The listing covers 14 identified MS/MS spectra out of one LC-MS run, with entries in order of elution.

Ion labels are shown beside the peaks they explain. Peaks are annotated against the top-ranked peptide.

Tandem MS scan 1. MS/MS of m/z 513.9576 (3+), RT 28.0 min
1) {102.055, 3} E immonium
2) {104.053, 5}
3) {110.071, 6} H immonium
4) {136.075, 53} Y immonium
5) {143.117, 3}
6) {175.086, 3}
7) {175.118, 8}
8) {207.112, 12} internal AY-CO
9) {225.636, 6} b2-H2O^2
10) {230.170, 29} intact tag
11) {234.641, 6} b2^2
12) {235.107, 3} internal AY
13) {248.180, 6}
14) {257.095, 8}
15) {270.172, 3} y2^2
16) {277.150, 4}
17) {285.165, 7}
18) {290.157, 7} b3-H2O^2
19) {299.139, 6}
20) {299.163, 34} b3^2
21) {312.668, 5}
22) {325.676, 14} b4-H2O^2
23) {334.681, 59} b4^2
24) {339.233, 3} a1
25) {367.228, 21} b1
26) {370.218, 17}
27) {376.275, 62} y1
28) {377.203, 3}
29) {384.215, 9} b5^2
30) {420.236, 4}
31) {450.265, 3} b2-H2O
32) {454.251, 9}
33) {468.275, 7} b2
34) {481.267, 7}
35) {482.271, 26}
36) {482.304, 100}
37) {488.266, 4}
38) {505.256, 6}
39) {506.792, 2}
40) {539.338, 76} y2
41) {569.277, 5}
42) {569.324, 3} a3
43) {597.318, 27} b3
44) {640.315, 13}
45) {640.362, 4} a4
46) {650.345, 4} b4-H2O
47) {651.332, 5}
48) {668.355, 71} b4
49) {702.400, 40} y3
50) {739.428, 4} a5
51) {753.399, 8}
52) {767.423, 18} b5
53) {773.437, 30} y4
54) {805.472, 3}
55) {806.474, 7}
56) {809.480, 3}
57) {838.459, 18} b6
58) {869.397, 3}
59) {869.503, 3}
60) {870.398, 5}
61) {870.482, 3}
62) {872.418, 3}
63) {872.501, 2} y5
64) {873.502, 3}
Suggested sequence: [+229.1629]-HTEAVAYYK[+229.1629], probability 0.99
Molecular formula: C66[13C]8H112N14[15N]2O19
Backbone bonds with an ion: 8 of 8
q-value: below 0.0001

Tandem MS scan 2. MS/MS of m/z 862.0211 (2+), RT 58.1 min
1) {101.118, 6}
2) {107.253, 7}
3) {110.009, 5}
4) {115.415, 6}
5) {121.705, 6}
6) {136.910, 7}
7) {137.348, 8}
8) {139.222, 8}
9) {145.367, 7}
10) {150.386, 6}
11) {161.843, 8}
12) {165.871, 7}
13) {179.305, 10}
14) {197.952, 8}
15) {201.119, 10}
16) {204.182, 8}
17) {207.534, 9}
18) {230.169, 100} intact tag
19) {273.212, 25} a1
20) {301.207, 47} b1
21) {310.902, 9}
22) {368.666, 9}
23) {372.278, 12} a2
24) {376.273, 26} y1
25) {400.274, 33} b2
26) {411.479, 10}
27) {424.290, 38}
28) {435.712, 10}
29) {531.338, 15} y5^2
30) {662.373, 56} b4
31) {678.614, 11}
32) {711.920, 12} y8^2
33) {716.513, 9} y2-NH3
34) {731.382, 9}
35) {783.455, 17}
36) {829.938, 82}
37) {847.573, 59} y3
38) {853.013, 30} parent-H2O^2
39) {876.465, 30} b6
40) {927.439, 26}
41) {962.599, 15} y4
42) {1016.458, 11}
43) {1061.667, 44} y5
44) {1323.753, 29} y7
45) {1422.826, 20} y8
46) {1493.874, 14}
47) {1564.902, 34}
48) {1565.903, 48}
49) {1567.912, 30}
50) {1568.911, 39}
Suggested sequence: [+229.1629]-AVFDVDNK[+229.1629]K[+229.1629], probability 0.99
Molecular formula: C70[13C]12H134N15[15N]3O21
Backbone bonds with an ion: 6 of 8
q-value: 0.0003

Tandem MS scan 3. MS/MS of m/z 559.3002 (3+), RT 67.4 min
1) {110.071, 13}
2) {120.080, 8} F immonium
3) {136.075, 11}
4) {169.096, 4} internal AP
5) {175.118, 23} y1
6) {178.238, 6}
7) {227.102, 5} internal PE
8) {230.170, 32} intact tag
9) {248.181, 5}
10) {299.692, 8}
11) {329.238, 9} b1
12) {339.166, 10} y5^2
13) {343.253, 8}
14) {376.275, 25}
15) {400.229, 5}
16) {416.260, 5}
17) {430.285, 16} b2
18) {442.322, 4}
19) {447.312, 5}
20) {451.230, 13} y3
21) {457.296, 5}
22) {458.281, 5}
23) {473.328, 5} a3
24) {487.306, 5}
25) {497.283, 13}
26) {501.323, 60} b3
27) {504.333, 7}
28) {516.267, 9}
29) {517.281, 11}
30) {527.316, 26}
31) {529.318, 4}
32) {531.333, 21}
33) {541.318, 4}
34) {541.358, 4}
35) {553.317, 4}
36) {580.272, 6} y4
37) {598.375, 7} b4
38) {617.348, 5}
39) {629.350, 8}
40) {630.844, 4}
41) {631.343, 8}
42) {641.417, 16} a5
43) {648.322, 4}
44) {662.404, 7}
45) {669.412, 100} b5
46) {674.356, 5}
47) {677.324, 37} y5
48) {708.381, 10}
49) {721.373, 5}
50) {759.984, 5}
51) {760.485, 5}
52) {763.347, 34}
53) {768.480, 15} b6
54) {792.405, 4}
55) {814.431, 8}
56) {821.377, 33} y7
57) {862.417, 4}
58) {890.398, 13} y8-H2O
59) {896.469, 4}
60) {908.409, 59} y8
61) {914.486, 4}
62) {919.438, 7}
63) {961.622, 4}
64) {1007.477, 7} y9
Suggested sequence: [+229.1629]-VTAPAVSGSPEFER, probability 0.99
Molecular formula: C71[13C]4H119N18[15N]O24
Backbone bonds with an ion: 11 of 13
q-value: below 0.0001

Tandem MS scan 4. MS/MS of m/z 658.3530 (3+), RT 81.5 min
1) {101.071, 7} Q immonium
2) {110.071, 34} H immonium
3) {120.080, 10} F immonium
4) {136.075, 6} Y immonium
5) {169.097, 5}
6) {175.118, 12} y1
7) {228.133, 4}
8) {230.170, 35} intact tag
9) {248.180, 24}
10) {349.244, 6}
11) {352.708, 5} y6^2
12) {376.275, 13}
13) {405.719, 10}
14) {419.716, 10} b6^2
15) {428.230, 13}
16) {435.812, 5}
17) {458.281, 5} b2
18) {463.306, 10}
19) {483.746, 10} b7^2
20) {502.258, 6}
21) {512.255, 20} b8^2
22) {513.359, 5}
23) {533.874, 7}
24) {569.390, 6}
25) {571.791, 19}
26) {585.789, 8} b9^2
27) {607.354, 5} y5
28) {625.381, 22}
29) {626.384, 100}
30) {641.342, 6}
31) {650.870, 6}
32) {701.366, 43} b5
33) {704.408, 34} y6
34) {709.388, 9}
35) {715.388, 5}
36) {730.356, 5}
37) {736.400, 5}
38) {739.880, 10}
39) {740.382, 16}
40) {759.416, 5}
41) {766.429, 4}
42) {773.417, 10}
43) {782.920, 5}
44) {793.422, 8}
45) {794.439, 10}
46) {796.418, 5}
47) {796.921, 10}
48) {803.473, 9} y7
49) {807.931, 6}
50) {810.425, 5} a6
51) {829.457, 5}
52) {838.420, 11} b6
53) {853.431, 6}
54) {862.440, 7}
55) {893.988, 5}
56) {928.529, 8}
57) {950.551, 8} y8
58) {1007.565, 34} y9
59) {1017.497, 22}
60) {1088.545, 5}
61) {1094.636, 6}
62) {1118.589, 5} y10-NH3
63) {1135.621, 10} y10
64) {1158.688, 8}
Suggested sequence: [+229.1629]-VEAGDHQGFVPAVYVR, probability 0.99
Molecular formula: C87[13C]4H138N23[15N]O25
Backbone bonds with an ion: 9 of 15
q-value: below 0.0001

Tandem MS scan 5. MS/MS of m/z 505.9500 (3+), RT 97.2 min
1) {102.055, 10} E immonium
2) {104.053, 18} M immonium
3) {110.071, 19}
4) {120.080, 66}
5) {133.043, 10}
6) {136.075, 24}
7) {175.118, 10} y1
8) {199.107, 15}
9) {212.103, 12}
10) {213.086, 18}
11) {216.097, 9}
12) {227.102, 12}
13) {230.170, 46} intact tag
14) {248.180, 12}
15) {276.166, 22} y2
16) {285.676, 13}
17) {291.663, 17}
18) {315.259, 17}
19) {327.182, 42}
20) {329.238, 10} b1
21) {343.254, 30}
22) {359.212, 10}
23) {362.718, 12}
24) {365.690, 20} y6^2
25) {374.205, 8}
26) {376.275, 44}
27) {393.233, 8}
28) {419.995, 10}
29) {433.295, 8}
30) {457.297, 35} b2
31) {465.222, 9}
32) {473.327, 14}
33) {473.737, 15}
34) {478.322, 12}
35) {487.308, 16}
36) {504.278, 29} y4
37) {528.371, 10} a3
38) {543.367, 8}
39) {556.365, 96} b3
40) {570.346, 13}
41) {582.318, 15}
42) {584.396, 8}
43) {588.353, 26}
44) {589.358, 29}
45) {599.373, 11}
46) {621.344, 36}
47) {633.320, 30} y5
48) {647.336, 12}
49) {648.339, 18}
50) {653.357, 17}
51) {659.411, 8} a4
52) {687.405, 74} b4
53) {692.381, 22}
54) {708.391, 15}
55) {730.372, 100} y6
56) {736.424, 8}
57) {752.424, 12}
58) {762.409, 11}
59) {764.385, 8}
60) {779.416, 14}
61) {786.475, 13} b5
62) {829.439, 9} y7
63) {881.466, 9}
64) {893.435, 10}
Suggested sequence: [+229.1629]-VQVMVPEVETR, probability 0.99
Molecular formula: C63[13C]4H115N16[15N]O20S
Backbone bonds with an ion: 9 of 10
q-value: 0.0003

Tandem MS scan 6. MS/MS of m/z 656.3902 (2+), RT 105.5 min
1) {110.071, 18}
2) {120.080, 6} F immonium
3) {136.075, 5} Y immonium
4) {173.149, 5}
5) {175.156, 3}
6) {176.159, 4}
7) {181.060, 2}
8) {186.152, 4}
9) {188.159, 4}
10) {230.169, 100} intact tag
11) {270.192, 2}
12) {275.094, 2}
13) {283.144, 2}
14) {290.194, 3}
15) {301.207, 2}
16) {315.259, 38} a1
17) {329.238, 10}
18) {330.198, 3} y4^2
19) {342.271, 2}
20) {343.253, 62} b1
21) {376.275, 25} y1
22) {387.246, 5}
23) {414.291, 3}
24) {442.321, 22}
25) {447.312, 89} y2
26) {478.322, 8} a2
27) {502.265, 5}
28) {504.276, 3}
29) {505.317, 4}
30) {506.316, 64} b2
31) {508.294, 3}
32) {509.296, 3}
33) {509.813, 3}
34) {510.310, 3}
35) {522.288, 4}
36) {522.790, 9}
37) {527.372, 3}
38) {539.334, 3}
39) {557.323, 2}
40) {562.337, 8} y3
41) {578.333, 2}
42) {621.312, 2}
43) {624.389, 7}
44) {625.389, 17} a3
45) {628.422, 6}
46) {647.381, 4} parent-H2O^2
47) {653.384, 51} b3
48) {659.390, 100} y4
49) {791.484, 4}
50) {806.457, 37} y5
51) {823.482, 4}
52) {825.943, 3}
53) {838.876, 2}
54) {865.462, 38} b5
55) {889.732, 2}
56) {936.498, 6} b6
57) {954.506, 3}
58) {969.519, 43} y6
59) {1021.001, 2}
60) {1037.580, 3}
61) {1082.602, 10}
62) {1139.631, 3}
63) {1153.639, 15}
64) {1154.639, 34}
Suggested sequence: [+229.1629]-IYFPDAK[+229.1629], probability 0.99
Molecular formula: C58[13C]8H100N10[15N]2O15
Backbone bonds with an ion: 6 of 6
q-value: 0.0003

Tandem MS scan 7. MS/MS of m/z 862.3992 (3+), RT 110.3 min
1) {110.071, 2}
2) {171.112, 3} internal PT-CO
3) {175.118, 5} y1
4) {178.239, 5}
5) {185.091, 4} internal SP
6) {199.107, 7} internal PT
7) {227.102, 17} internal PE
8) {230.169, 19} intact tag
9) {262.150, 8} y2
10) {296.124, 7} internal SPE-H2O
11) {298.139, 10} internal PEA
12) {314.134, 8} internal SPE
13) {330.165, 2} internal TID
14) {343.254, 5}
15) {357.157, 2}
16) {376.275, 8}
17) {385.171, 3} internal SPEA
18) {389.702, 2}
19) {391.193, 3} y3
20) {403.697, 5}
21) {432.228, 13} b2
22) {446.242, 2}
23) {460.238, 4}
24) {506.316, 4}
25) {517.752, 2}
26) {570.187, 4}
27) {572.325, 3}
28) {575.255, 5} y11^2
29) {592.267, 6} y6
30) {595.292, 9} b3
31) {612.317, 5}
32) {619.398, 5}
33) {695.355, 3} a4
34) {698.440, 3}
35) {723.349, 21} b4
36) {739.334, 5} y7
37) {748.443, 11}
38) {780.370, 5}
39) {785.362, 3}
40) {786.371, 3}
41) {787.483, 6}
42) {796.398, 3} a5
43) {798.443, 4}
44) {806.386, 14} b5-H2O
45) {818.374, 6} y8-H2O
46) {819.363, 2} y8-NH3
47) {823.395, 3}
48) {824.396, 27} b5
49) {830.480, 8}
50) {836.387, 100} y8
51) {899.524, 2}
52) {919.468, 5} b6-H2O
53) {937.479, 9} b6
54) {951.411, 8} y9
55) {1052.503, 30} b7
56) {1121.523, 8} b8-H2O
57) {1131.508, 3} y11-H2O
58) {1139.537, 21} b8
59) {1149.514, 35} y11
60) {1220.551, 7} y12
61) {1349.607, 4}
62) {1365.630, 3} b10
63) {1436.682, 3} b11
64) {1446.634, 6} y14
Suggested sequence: [+229.1629]-SDYQTIDSPEAPTDPFGGSESR, probability 0.99
Molecular formula: C107[13C]4H166N27[15N]O43
Backbone bonds with an ion: 16 of 21
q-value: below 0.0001

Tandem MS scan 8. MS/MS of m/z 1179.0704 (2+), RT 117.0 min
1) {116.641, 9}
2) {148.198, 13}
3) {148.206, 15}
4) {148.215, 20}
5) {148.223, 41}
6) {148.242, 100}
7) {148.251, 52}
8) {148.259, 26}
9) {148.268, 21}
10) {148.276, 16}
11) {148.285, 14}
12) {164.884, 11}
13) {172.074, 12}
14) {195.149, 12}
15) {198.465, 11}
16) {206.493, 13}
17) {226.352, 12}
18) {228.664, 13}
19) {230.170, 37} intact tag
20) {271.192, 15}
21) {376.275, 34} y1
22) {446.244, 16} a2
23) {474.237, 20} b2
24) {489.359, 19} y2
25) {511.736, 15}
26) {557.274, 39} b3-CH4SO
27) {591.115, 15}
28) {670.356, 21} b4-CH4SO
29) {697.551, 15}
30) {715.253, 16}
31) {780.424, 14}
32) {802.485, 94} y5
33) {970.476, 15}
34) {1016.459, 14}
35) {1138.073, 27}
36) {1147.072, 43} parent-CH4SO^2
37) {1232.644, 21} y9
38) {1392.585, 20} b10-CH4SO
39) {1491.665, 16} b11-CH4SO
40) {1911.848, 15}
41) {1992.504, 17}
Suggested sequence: [+229.1629]-DEM[+15.9949]IFEDC[+57.0215]GNVPSEIK[+229.1629], probability 0.90
Molecular formula: C95[13C]8H163N21[15N]2O35S2
Backbone bonds with an ion: 5 of 15
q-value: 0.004

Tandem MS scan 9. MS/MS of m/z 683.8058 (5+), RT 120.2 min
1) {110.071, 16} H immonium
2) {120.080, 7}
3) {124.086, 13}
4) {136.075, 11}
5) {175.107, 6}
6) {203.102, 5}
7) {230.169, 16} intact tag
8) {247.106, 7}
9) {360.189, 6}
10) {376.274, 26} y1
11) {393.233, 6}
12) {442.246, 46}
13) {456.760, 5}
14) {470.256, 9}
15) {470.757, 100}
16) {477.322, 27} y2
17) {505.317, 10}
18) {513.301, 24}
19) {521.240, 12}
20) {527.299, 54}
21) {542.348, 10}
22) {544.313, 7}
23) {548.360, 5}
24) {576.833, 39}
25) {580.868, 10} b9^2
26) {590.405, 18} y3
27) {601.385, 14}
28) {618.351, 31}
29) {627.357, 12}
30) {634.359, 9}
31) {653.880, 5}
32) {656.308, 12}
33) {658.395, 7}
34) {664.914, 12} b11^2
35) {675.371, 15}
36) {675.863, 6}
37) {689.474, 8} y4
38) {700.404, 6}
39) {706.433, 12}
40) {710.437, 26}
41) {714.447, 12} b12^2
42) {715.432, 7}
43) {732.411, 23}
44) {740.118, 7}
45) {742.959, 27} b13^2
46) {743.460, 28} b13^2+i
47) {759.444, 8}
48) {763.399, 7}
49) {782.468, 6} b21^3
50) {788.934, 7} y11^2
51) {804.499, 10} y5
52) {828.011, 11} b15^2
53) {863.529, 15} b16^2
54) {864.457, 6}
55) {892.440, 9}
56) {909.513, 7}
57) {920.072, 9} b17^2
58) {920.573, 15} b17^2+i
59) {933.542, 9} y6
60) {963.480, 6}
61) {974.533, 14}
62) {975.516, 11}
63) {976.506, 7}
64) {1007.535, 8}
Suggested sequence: [+229.1629]-LVSRPPLPAPAVGIGALHLQQHEDVLTK[+229.1629], probability 0.99
Molecular formula: C150[13C]8H262N40[15N]2O41
Backbone bonds with an ion: 14 of 27
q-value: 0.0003
Probable second peptide in the scan: [+229.1629]-ISDLTTNLAEEEEK[+229.1629] [z=3] - y2 505.317 | y3 634.359 | b4 658.395 | b5 759.444 | y4 763.399 | y5 892.440 | y6 963.480 | b7 974.533

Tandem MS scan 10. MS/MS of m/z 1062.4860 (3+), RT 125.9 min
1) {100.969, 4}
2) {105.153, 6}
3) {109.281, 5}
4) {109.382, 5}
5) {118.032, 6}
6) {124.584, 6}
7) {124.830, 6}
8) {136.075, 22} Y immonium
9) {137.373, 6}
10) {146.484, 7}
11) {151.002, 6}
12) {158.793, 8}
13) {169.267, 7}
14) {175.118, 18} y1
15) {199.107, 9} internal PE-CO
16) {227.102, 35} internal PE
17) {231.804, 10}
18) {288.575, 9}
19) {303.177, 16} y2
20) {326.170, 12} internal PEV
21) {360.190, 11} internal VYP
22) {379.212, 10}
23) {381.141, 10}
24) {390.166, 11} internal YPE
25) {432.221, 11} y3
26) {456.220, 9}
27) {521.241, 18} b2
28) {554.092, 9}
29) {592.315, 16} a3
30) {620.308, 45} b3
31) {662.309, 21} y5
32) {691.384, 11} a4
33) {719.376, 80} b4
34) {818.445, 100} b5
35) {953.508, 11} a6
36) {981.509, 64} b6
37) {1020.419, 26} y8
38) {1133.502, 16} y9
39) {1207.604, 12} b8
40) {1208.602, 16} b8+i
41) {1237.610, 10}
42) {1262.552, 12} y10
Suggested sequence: [+229.1629]-MC[+57.0215]VVVYPEVEGGSGTEELNEDTEEQR, probability 0.99
Molecular formula: C129[13C]4H210N33[15N]O52S2
Backbone bonds with an ion: 13 of 25
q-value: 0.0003

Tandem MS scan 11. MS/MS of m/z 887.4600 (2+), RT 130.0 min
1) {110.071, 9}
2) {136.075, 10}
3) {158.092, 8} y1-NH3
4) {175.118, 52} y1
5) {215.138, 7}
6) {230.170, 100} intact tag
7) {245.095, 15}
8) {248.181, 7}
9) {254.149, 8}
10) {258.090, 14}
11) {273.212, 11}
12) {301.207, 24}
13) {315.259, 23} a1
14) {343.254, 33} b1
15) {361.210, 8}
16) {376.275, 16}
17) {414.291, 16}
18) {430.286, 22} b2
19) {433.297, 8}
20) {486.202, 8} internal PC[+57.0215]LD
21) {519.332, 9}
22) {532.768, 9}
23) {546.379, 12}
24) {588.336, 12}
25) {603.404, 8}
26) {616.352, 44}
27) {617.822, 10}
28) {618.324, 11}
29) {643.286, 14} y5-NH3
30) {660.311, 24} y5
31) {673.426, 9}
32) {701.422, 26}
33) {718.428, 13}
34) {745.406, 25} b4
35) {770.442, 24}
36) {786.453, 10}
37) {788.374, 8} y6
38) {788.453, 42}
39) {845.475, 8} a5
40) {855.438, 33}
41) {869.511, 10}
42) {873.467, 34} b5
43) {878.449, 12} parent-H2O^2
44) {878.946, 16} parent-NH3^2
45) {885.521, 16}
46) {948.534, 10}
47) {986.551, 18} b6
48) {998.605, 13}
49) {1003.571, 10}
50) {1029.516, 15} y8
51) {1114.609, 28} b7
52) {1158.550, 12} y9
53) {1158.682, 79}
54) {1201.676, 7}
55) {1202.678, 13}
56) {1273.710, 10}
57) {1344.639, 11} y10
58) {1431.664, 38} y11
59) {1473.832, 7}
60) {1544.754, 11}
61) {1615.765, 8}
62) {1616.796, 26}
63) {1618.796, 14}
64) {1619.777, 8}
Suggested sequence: [+229.1629]-LSWEQLQPC[+57.0215]LDR, probability 0.99
Molecular formula: C75[13C]4H125N20[15N]O23S
Backbone bonds with an ion: 8 of 11
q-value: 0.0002

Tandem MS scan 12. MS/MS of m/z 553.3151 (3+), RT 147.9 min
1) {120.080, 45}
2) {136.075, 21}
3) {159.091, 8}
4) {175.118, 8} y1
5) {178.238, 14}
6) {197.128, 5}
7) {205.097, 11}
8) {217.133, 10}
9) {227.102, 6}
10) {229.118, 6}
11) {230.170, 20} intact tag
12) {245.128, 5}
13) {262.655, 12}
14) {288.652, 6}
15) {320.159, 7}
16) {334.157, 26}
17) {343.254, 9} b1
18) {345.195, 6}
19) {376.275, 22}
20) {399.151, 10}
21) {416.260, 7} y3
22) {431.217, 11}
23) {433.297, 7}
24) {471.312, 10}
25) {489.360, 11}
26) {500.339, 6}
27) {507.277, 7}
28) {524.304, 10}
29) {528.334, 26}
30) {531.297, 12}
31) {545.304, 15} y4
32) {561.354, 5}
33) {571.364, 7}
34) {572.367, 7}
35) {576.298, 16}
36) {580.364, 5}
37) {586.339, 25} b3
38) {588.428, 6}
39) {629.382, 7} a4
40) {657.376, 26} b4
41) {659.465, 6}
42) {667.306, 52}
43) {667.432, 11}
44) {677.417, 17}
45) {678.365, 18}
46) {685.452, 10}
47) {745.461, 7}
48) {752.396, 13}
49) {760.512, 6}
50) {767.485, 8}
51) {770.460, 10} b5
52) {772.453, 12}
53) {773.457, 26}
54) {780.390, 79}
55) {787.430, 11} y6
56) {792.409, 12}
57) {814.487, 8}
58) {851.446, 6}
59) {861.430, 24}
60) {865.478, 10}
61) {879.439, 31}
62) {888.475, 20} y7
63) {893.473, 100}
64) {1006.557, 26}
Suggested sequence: [+229.1629]-LENALTELEQLR, probability 0.90
Molecular formula: C69[13C]4H125N18[15N]O24
Backbone bonds with an ion: 8 of 11
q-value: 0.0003

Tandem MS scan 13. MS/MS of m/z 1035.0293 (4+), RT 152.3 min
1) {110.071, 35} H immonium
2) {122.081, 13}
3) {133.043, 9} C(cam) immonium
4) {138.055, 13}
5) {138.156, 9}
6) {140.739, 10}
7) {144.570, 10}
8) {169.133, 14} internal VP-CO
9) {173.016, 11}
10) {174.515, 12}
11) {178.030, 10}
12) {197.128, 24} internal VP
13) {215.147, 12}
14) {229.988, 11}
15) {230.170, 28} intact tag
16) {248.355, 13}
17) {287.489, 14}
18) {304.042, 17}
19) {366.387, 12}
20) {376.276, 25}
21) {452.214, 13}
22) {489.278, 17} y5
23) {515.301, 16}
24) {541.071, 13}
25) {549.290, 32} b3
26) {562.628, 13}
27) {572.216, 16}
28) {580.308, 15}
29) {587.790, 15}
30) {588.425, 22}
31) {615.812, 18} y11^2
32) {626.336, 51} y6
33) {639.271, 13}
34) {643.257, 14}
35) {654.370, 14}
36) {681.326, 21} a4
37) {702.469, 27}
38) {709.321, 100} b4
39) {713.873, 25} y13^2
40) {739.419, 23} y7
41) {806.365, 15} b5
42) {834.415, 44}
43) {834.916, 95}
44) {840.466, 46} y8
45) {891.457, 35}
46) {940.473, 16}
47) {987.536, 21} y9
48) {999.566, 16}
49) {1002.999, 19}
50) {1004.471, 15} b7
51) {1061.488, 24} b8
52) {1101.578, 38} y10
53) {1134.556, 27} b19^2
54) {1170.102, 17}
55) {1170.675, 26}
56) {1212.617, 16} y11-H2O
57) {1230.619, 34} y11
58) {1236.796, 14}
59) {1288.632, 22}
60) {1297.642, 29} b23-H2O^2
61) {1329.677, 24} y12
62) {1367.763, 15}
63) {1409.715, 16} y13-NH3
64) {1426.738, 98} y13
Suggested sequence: [+229.1629]-SMTC[+57.0215]PPTGLTEDILTHIGNVASSVPVENFTIHGGLSR, probability 0.90
Molecular formula: C176[13C]4H291N48[15N]O58S2
Backbone bonds with an ion: 15 of 36
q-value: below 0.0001

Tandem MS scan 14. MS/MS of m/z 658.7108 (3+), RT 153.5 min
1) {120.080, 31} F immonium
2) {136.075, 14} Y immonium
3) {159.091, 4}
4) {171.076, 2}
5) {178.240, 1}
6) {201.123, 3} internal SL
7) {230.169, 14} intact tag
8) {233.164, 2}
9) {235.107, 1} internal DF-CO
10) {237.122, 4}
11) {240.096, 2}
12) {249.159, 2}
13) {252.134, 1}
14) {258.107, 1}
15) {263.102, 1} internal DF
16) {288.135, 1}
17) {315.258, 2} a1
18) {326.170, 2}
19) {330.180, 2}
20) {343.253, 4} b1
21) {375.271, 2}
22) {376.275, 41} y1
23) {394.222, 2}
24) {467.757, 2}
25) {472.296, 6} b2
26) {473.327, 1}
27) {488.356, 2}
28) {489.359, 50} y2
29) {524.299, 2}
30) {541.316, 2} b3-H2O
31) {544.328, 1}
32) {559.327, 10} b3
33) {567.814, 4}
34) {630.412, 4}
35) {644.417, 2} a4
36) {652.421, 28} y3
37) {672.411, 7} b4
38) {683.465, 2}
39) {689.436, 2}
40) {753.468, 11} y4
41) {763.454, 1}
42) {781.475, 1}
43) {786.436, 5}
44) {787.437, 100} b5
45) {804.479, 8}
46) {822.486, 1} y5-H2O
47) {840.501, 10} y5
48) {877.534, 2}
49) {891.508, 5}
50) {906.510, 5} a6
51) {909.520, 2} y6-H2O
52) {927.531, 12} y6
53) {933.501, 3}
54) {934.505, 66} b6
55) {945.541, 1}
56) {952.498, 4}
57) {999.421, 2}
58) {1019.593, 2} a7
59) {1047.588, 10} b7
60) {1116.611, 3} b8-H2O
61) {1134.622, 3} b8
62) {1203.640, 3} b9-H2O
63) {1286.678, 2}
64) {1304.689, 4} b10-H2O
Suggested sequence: [+229.1629]-LESLDFLSSTYLK[+229.1629], probability 0.99
Molecular formula: C86[13C]8H150N16[15N]2O27
Backbone bonds with an ion: 12 of 12
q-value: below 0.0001

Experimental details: Sample species: Felis catus. Sample details: material: kidney cortex. The peptides result from digestion with trypsin. Instrument for these spectra: Orbitrap Fusion Lumos.